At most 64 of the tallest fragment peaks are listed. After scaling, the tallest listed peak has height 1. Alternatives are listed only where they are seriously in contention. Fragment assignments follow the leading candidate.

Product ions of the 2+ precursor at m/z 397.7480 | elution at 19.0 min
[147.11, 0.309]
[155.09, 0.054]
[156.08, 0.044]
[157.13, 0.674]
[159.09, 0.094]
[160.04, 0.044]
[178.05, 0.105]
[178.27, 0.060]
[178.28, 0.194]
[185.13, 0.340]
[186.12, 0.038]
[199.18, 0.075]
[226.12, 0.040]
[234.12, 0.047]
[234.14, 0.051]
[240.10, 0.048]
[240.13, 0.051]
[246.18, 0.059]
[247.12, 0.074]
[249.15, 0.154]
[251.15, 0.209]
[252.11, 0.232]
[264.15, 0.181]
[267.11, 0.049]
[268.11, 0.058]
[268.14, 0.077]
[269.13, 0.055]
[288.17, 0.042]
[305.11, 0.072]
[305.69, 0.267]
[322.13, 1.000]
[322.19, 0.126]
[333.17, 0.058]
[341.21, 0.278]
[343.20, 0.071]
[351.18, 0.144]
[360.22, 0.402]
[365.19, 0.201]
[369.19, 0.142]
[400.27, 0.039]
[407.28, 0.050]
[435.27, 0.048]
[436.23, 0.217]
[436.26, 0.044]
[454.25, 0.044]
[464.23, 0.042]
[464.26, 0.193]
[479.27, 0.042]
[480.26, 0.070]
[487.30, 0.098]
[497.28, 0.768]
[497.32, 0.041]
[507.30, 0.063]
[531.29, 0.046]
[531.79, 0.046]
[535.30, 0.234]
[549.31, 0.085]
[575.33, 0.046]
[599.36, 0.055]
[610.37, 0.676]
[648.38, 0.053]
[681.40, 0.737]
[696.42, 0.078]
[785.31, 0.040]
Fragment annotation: 147.11 = y1 +K, 246.18 = y2 +V, 360.22 = y3 +N, 497.28 = y4 +H, 249.15 = y4^2, 610.37 = y5 +L, 305.69 = y5^2, 681.40 = y6 +A, 341.21 = y6^2, 185.13 = b2 +LA, 435.27 = b4 +LH, 549.31 = b5 +N, 648.38 = b6 +V, 343.20 = y3-NH3, 479.27 = y4-H2O, 480.26 = y4-NH3, 157.13 = a2, 407.28 = a4, 251.15 = internal-LH, 252.11 = internal-HN, 322.19 = internal-ALH, 351.18 = internal-HNV, 365.19 = internal-LHN, 436.23 = internal-ALHN, 464.26 = internal-LHNV
Sequences that fit: {"LALHNVK": "99%"}
Mods: none | Chemical formula: C36H63N11O9 | Monoisotopic mass: 793.4810 Da | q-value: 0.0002 | Source protein: DmX-like protein 2 (DMXL2, Q8TDJ6) | Taxon: Homo sapiens

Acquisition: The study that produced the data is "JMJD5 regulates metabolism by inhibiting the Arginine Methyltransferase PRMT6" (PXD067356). Organisms in this study: Homo sapiens and Mus musculus. Sample details: genotype: JMJD5 catalytically dead mutant. The proteins underwent trypsin digestion. Instrument = Orbitrap Fusion Lumos; fragmentation = HCD.